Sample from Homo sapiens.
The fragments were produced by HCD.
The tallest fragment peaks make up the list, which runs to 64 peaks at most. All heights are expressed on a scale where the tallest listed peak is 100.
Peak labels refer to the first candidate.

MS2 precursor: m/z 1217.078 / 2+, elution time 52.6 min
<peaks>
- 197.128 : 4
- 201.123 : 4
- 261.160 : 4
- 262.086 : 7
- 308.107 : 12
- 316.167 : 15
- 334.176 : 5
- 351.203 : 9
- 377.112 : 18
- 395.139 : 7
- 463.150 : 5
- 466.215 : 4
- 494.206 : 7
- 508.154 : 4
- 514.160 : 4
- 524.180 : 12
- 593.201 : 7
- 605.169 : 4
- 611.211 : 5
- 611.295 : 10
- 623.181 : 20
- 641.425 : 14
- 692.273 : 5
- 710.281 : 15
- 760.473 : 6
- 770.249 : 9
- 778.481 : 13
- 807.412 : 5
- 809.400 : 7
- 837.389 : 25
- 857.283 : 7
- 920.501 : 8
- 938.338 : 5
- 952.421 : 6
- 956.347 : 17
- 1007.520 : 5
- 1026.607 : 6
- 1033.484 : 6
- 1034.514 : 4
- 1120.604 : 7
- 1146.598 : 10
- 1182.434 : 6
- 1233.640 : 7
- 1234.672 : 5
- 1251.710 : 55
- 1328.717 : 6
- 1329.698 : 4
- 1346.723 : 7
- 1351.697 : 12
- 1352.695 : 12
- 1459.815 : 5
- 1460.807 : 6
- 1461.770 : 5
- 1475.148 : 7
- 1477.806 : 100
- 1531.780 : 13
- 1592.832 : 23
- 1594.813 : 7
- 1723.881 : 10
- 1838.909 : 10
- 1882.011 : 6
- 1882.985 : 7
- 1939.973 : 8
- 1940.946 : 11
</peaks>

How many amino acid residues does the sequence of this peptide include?
Its length is 21 residues.

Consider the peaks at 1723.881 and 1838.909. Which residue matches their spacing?
Difference 115.028, in line with aspartate (D) (residue mass 115.027).

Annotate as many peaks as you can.
641.425 -> y6; 778.481 -> y7; 1026.607 -> y9; 1251.710 -> y11; 1477.806 -> y13; 1592.832 -> y14; 1723.881 -> y15; 1838.909 -> y16; 334.176 -> b3; 494.206 -> b4; 710.281 -> b6; 956.347 -> b8; 1182.434 -> b10; 760.473 -> y7-H2O; 1234.672 -> y11-NH3; 316.167 -> b3-H2O; 692.273 -> b6-H2O; 938.338 -> b8-H2O; 466.215 -> a4; 197.128 -> internal PV; 201.123 -> internal LS; 262.086 -> internal C(+57.02)T; 308.107 -> internal FC(+57.02); 377.112 -> internal C(+57.02)TD; 395.139 -> internal SFC(+57.02); 463.150 -> internal TDMD; 508.154 -> internal C(+57.02)TDM; 524.180 -> internal FC(+57.02)TD; 611.295 -> internal PQTFH

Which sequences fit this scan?
VSFC(+57.02)TDMDPEPQTFHPVLSLL
Confidence: confident

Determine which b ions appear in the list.
b3, b4, b6, b8 and b10.

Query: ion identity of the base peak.
The peak at m/z 1477.806 comes from y13, that is, the last 13 residues (PEPQTFHPVLSLL), charge 1+.

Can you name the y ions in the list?
y6, y7, y9, y11, y13, y14, y15 and y16.

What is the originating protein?
Inositol-3-phosphate synthase 1 (ISYNA1, Q9NPH2), residues 440 to 460.